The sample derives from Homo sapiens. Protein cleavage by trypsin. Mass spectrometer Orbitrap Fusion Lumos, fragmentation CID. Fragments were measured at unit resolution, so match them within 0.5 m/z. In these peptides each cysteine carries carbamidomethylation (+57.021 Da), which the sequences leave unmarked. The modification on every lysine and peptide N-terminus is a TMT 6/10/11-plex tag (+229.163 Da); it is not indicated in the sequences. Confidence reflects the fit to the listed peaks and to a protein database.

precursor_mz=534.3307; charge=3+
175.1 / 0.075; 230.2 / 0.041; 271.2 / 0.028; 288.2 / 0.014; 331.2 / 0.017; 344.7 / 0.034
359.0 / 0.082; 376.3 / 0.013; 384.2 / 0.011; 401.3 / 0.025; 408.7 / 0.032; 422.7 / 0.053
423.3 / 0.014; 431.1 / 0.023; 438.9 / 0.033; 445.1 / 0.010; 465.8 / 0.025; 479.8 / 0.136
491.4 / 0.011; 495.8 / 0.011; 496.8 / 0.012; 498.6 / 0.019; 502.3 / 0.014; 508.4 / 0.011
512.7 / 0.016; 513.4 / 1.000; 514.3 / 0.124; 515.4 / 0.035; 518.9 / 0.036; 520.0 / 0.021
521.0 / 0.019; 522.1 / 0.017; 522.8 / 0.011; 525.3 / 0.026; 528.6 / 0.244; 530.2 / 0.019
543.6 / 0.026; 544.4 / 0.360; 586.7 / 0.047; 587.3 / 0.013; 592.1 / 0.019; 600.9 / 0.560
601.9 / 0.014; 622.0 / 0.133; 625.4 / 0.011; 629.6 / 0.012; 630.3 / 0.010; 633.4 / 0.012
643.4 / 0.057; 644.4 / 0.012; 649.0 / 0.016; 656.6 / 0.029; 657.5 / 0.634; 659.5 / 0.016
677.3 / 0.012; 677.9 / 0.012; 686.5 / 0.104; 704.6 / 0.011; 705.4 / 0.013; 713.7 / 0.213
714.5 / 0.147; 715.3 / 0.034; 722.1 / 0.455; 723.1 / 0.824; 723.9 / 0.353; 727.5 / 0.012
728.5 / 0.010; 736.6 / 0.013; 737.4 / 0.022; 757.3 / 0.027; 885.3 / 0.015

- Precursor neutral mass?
  1599.970 Da, from (m/z − 1.00728) × 3.

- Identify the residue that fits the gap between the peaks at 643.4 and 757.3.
  The difference is 113.9, which corresponds to asparagine (N), residue mass 114.0.

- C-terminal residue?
  It is arginine (R).

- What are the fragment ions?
  b7²⁺: 657.5
b6²⁺: 600.9
b5²⁺: 544.4
prec-H2O³⁺: 528.6
b8²⁺: 713.7
b4²⁺: 479.8
y8²⁺: 622.0
b2²⁺ or b1: 359.0
y1: 175.1
y5: 643.4
b3²⁺: 422.7
y2-NH3: 271.2
y6: 757.3
y3: 401.3
y5 isotope: 644.4

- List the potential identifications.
  EKQNEIILR (0.99)

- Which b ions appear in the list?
  b3, b4, b5, b6, b7 and b8.

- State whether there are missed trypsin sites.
  Cleavage did not occur after K2; the total is 1.